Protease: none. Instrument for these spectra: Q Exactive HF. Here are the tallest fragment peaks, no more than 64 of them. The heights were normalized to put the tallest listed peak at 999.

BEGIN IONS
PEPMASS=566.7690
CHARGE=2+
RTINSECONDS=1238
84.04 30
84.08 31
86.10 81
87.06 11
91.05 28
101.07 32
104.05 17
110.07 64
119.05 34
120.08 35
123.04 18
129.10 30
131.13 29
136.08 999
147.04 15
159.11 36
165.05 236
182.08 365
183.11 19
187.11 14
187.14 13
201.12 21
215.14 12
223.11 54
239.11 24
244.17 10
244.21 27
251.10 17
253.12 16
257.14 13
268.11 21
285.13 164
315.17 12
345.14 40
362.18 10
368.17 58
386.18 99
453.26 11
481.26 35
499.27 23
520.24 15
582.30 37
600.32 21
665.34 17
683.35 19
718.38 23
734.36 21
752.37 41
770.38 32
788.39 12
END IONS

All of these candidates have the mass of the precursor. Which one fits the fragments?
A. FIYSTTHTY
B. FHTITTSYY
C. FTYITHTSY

Selected: B, FHTITTSYY. Matched b and y ions per candidate: 1 for A, 7 for B and 1 for C.

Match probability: 99%
Labelled peaks:
86.10 → Imm-L/I
110.07 → Imm-H
120.08 → Imm-F
136.08 → Imm-Y
182.08 → y1
187.14 → int TI-CO
215.14 → int TI
223.11 → int SY-CO
239.11 → int HT
251.10 → int SY
257.14 → a2
285.13 → b2
345.14 → y2
368.17 → b3-H2O
386.18 → b3
481.26 → b4-H2O
499.27 → b4
582.30 → b5-H2O
600.32 → b5
683.35 → b6-H2O
770.38 → b7-H2O
788.39 → b7